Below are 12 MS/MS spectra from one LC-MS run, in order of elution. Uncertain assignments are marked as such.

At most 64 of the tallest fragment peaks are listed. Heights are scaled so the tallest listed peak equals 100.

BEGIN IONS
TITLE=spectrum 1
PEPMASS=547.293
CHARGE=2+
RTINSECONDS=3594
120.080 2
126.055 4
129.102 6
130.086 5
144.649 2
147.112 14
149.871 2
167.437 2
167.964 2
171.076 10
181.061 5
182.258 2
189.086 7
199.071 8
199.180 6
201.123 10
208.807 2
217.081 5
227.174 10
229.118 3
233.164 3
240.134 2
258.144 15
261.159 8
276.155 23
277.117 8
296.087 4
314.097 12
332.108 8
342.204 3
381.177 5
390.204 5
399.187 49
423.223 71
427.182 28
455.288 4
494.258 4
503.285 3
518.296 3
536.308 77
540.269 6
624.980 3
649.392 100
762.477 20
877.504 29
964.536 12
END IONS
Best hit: ESDIIIFEK
Est. probability: 0.99
Modified residues: none
Residues whose order the peaks leave open: none
Labelled peaks: Imm-F (120.080) | y1-H2O (129.102) | y1-NH3 (130.086) | y1 (147.112) | a2 (189.086) | b2-H2O (199.071) | internal II-CO (199.180) | internal DI-CO (201.123) | b2 (217.081) | internal II (227.174) | internal DI (229.118) | internal IF-CO (233.164) | y2-H2O (258.144) | internal IF (261.159) | y2 (276.155) | internal FE (277.117) | b3-H2O (314.097) | b3 (332.108) | internal DII (342.204) | internal IFE (390.204) | y3 (423.223) | b4-H2O (427.182) | internal DIII (455.288) | internal IIFE (503.285) | y4-H2O (518.296) | y4 (536.308) | b5-H2O (540.269) | y5 (649.392) | y6 (762.477) | y7 (877.504) | y8 (964.536)

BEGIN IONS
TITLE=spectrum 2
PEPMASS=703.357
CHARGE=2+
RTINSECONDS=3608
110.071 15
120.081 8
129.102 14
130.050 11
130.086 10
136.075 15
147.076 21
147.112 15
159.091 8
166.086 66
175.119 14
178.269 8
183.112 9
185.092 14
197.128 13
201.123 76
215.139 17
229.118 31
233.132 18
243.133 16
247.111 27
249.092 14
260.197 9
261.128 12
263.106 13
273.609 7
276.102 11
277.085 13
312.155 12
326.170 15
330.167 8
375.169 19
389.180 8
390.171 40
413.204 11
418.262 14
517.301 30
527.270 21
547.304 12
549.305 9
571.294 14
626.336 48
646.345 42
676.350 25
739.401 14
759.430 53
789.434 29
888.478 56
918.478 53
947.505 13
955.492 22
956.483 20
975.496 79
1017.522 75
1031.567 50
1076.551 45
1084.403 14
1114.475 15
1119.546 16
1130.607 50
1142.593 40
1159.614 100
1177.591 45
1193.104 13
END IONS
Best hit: DLTTSEIEEQIK
Est. probability: 0.99
Modified residues: none
Residues whose order the peaks leave open: D1-L2, E9-Q10
Labelled peaks: y1-H2O (129.102) | y1-NH3 (130.086) | y1 (147.112) | a2 (201.123) | b2 (229.118) | y2 (260.197) | b3-H2O (312.155) | b3 (330.167) | b4-H2O (413.204) | y4 (517.301) | y5 (646.345) | y6 (759.430) | y7 (888.478) | y8 (975.496) | y9 (1076.551) | y10 (1177.591)

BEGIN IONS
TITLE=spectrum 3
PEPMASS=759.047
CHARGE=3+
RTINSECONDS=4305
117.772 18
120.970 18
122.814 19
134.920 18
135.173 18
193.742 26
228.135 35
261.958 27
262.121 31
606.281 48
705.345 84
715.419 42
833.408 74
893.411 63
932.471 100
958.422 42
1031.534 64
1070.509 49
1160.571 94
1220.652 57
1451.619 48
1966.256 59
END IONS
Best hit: MGGNTVTVQNLEVVQVDTENK
Est. probability: 0.90
Modified residues: none
Residues whose order the peaks leave open: M1-L11, D17-K21
Labelled peaks: internal VQ (228.135) | y5 (606.281) | y6 (705.345) | y7 (833.408) | y8 (932.471) | y9 (1031.534) | y10 (1160.571)

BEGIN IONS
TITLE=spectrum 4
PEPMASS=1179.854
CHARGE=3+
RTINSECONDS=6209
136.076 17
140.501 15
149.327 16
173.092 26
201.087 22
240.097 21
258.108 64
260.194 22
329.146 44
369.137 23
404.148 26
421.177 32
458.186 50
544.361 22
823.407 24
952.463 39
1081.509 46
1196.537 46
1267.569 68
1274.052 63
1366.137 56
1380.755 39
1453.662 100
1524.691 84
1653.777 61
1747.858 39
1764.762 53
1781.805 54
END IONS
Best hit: AEQEYADALSGEDITYQEAWADEEYREDLK
Est. probability: 0.90
Modified residues: none
Residues whose order the peaks leave open: A1-E2, Y5-D7, A8-L9, S10-Y16, Q17-E18, E24-D28, L29-K30
Labelled peaks: Imm-Y (136.076) | a2 (173.092) | b2 (201.087) | internal EQ-H2O (240.097) | internal EQ (258.108) | y2 (260.194) | b3 (329.146) | b4 (458.186) | y7 (952.463) | y8 (1081.509) | y9 (1196.537) | y10 (1267.569) | y21 2+ (1274.052) | y23 2+ (1366.137) | y11 (1453.662) | y12 (1524.691) | y14-NH3 (1764.762) | y14 (1781.805)

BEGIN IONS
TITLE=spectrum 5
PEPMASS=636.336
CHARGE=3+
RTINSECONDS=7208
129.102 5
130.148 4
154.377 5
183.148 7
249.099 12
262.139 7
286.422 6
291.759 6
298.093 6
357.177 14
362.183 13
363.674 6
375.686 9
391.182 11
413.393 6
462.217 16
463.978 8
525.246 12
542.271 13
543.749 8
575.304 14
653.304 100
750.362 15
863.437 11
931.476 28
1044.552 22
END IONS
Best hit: [-17.0265]-QHIYQPLIDQLLAEDK
Est. probability: 0.99
Modified residues: cyclisation to pyroglutamate on the N-terminus
Residues whose order the peaks leave open: Q1-H2, D9-L11, D15-K16
Labelled peaks: y1-H2O (129.102) | b2 (249.099) | y2 (262.139) | internal IDQ (357.177) | b3 (362.183) | b6 2+ (375.686) | y3 (391.182) | y4 (462.217) | b4 (525.246) | internal HIYQ (542.271) | y5 (575.304) | b5 (653.304) | b6 (750.362) | b7 (863.437) | y8 (931.476) | y9 (1044.552)

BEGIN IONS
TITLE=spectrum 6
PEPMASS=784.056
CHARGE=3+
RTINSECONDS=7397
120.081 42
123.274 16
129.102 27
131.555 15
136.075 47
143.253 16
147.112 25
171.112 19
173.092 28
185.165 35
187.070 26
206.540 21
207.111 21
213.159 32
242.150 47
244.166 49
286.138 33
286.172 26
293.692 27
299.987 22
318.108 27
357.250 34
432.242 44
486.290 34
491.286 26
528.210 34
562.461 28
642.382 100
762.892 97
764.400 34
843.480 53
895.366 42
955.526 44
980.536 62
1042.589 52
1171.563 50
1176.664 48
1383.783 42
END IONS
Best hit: EGMEVQIQTYEGETIGVELPK
Est. probability: 0.90
Modified residues: none
Residues whose order the peaks leave open: E1-G2, E4-E11, G12-I15, G16-V17
Labelled peaks: y1-H2O (129.102) | Imm-Y (136.075) | y1 (147.112) | b2 (187.070) | y2 (244.166) | internal GVE (286.138) | b3 (318.108) | y3 (357.250) | y4 (486.290) | b5-H2O (528.210) | y6 (642.382) | y10 (1042.589)

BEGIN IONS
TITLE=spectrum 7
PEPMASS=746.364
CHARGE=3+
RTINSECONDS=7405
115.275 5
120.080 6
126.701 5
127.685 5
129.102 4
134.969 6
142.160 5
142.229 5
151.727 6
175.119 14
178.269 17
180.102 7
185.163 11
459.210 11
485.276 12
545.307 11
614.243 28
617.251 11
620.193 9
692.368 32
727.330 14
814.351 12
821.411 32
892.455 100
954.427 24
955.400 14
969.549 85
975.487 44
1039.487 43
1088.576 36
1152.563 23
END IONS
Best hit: NPDTDAISSAIIM[+15.9949]AEFEQLR
Est. probability: 0.99
Modified residues: oxidation on M13
Residues whose order the peaks leave open: N1-A6, S9-I11, E17-L19
Labelled peaks: Imm-F (120.080) | y1 (175.119) | y4 (545.307) | b6 (614.243) | y5 (692.368) | b7 (727.330) | b8 (814.351) | y6 (821.411) | y7 (892.455) | b10-H2O (954.427) | b10-NH3 (955.400) | y8-CH4SO (975.487) | y8 (1039.487) | y9-CH4SO (1088.576) | y9 (1152.563)

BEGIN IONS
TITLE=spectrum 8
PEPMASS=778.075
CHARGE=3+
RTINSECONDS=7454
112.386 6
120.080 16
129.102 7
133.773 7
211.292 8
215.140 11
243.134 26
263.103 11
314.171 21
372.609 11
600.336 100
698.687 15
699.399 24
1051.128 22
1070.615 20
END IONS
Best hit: LEAIIDGEFQFDAAIVPGVAEK
Est. probability: 0.60
Labelled peaks: Imm-F (120.080) | y1-H2O (129.102) | a2 (215.140) | b2 (243.134) | internal FD (263.103) | b3 (314.171) | y6 (600.336) | y7 (699.399)

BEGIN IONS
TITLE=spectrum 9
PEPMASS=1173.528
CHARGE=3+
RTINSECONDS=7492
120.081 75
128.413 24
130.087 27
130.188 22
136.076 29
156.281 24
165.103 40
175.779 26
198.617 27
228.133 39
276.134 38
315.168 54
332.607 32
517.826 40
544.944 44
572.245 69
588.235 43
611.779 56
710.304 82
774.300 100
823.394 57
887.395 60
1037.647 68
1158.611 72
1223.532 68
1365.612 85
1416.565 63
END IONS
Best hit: FQPSNSSDYTIFVAEVASTC[+57.0215]NEALLSDYM[+15.9949]DK
Est. probability: 0.60
Labelled peaks: Imm-F (120.081) | y1-NH3 (130.087) | Imm-Y (136.076) | b2 (276.134) | y4 (572.245) | y6-CH4SO (710.304) | y6 (774.300) | y7 (887.395) | b11-NH3 (1223.532)

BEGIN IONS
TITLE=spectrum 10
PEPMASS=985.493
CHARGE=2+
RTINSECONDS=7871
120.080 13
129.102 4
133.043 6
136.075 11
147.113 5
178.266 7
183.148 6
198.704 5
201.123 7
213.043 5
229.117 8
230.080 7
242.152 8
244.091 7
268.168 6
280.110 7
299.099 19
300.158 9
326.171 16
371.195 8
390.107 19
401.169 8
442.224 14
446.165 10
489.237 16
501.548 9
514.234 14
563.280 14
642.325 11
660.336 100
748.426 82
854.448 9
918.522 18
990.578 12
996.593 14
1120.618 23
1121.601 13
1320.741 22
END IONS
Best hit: DNC[+57.0215]FISIMAGIPIDYIK
Est. probability: 0.90
Modified residues: carbamidomethylation on C3
Residues whose order the peaks leave open: D1-N2, F4-I5, S6-I7, M8-A9, G10-I11, P12-I16
Labelled peaks: Imm-F (120.080) | y1-H2O (129.102) | Imm-C(cam) (133.043) | Imm-Y (136.075) | y1 (147.113) | b2 (230.080) | internal AGI (242.152) | internal GIP (268.168) | internal PID (326.171) | b3 (390.107) | internal PIDY (489.237) | y6 (748.426) | y8 (918.522) | y10 (1120.618) | y12 (1320.741)

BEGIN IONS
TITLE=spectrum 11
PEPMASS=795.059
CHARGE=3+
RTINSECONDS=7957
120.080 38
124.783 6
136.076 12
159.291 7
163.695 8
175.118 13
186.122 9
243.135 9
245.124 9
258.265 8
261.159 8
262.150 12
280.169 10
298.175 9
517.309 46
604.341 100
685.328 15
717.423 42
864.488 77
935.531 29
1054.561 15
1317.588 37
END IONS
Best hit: VGEAFNVQLEDDMAFLSGVVSR
Est. probability: 0.90
Modified residues: none
Residues whose order the peaks leave open: V1-D12, G18-V20
Labelled peaks: Imm-F (120.080) | y1 (175.118) | internal LE (243.135) | y2-NH3 (245.124) | internal FL (261.159) | y2 (262.150) | y5 (517.309) | y6 (604.341) | y7 (717.423) | y8 (864.488) | y9 (935.531) | b12 (1317.588)

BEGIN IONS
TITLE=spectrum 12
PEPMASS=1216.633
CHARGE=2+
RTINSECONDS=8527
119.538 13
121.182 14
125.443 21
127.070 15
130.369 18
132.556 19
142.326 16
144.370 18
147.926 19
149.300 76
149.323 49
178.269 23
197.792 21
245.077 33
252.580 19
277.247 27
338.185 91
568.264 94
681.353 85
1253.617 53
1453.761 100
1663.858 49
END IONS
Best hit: [-17.0265]-QLVDEIAEVLSNSVSTVIVDYR
Est. probability: 0.60
Labelled peaks: y2 (338.185) | b5 (568.264) | b6 (681.353) | y15-NH3 (1663.858)

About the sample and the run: Organism: Staphylococcus aureus. Proteins were subjected to digestion with trypsin. The instrument in this experiment was Orbitrap Fusion Lumos.